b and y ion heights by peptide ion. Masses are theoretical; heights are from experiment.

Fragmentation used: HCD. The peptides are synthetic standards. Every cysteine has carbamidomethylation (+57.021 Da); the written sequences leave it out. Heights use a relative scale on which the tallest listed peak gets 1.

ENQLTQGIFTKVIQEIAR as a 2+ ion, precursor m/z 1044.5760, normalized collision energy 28
175.119: 0.160 y1
244.093: 0.090 b2
246.156: 0.090 y2
372.151: 0.470 b3
485.235: 0.230 b4
488.283: 0.100 y4
586.283: 0.120 b5
616.341: 0.240 y5
714.342: 0.090 b6
729.425: 0.360 y6
751.938: 0.100 y13 2+
771.363: 0.110 b7
802.462: 0.430 y14 2+
828.494: 0.420 y7
859.004: 0.240 y15 2+
884.447: 0.120 b8
923.033: 0.320 y16 2+
956.589: 0.200 y8
980.055: 0.170 y17 2+
1057.636: 0.400 y9
1204.705: 1.000 y10
1317.789: 0.280 y11
1359.727: 0.150 b12
1374.810: 0.800 y12
1502.869: 0.400 y13
1603.917: 0.520 y14
1717.001: 0.100 y15

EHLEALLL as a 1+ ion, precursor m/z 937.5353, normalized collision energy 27
245.186: 0.020 y2
267.109: 0.260 b2
380.193: 0.310 b3
509.235: 0.240 b4
580.273: 0.660 b5
671.434: 0.020 y6
693.357: 1.000 b6
806.441: 0.600 b7
808.493: 0.020 y7

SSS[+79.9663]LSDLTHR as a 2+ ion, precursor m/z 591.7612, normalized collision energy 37
175.071: 0.150 b2
175.119: 0.450 y1
312.178: 0.220 y2
342.070: 0.040 b3
364.688: 0.060 y6 2+
413.226: 0.420 y3
421.230: 0.030 y7 2+
526.310: 0.640 y4
641.337: 0.460 y5
728.369: 1.000 y6
841.453: 0.350 y7

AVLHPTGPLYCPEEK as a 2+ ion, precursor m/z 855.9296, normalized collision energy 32
147.113: 0.100 y1
171.113: 0.140 b2
276.155: 0.150 y2
284.197: 0.040 b3
421.256: 0.490 b4
502.251: 0.360 y4
619.356: 0.050 b6
645.805: 0.060 y11 2+
662.281: 0.190 y5
714.335: 0.180 y12 2+
825.345: 0.100 y6
886.515: 0.100 b9
1035.482: 0.100 y8
1049.578: 0.120 b10
1092.503: 0.130 y9
1193.551: 0.140 y10
1209.609: 0.130 b11
1290.604: 1.000 y11
1427.662: 0.040 y12
1435.704: 0.060 b13
1564.746: 0.040 b14

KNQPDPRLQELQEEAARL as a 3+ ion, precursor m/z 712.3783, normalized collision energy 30
243.145: 0.020 b2
371.204: 0.030 b3
430.277: 0.020 y4
559.320: 0.020 y5
583.283: 0.170 b5
688.362: 0.020 y6
776.926: 1.000 y13 2+
816.421: 0.020 y7
882.966: 0.070 y15 2+
929.505: 0.010 y8
946.995: 0.020 y16 2+
1004.016: 0.070 y17 2+

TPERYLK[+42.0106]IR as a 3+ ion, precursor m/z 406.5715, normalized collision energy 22
199.108: 0.024 b2
288.203: 0.024 y2
445.782: 0.036 y6 2+
458.309: 0.072 y3
465.756: 0.024 b7 2+
510.303: 0.374 y7 2+
558.830: 1.000 y8 2+

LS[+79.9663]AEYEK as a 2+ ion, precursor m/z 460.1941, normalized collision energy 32
147.113: 0.570 y1
276.155: 0.550 y2
281.090: 0.100 b2
439.219: 1.000 y3
568.261: 0.380 y4
639.298: 0.420 y5
806.297: 0.220 y6

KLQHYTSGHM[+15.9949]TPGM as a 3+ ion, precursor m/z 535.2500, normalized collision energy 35
150.058: 0.530 y1
207.080: 0.110 y2
242.186: 0.030 b2
254.156: 0.060 b4 2+
304.133: 1.000 y3
335.687: 0.060 b5 2+
370.245: 0.070 b3
386.211: 0.070 b6 2+
405.180: 0.080 y4
458.238: 0.020 b8 2+
507.304: 0.370 b4
526.767: 0.410 b9 2+
600.285: 0.330 b10 2+
617.753: 0.020 y11 2+
650.809: 0.260 b11 2+
670.367: 0.040 b5
699.335: 0.010 b12 2+
727.846: 0.170 b13 2+
738.324: 0.020 y13 2+
771.415: 0.010 b6
833.328: 0.040 y8
915.468: 0.040 b8
934.376: 0.030 y9
1052.527: 0.030 b9

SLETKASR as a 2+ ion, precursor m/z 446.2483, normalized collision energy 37
175.119: 0.300 y1
201.123: 0.570 b2
231.145: 0.040 y4 2+
262.151: 0.120 y2
281.669: 0.110 y5 2+
330.166: 0.040 b3
333.188: 0.450 y3
346.190: 0.040 y6 2+
359.193: 0.010 b7 2+
402.732: 0.070 y7 2+
461.283: 0.330 y4
562.331: 0.790 y5
691.373: 1.000 y6
717.378: 0.020 b7
804.457: 0.020 y7

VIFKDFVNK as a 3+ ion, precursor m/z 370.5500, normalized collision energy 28
147.113: 0.310 y1
213.160: 0.190 b2
261.156: 0.870 y2
360.224: 0.250 y3
375.713: 0.520 b6 2+
449.245: 1.000 y7 2+
505.787: 0.250 y8 2+
507.293: 0.270 y4
622.320: 0.920 y5
750.414: 0.600 y6
897.483: 0.230 y7

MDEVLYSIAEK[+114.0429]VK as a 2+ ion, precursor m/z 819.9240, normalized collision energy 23
147.113: 0.140 y1
246.181: 0.050 y2
247.075: 0.100 b2
376.117: 0.340 b3
475.186: 0.430 b4
488.319: 0.120 y3
582.835: 0.030 y9 2+
588.270: 0.390 b5
617.362: 0.210 y4
632.369: 0.040 y10 2+
688.399: 0.480 y5
696.890: 0.090 y11 2+
751.333: 0.240 b6
754.404: 0.030 y12 2+
801.483: 0.200 y6
838.365: 0.110 b7
888.515: 0.810 y7
951.449: 0.060 b8
1022.486: 0.070 b9
1051.578: 1.000 y8
1164.662: 0.610 y9
1263.731: 0.110 y10
1392.773: 0.030 y11
1492.735: 0.090 b12

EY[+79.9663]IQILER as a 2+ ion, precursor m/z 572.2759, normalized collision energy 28
175.119: 0.160 y1
304.162: 0.330 y2
373.080: 0.210 b2
386.240: 0.010 y6 2+
417.246: 1.000 y3
486.164: 0.070 b3
530.330: 0.700 y4
614.222: 0.060 b4
658.388: 0.690 y5
727.306: 0.030 b5
771.472: 0.420 y6
1014.502: 0.060 y7

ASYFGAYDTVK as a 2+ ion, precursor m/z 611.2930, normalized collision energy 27
147.113: 0.030 y1
159.076: 0.080 b2
246.181: 0.020 y2
322.140: 0.160 b3
347.229: 0.040 y3
450.727: 0.060 y8 2+
462.256: 0.040 y4
469.208: 0.030 b4
532.258: 0.100 y9 2+
625.319: 0.120 y5
696.356: 0.120 y6
753.378: 1.000 y7
900.446: 0.620 y8
1063.510: 0.130 y9
1150.542: 0.020 y10

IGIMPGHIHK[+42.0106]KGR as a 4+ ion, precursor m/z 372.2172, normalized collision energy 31
171.113: 0.190 b2
175.119: 0.050 y1
232.140: 0.070 y2
284.197: 0.040 b3
334.204: 0.070 y5 2+
357.877: 0.200 y9 3+
360.235: 0.120 y3
390.746: 0.050 y6 2+
401.557: 0.010 y10 3+
459.275: 0.230 y7 2+
487.786: 0.300 y8 2+
530.341: 0.190 y4
536.312: 1.000 y9 2+
601.832: 0.210 y10 2+
667.400: 0.540 y5
780.484: 0.250 y6
917.543: 0.040 y7
974.564: 0.080 y8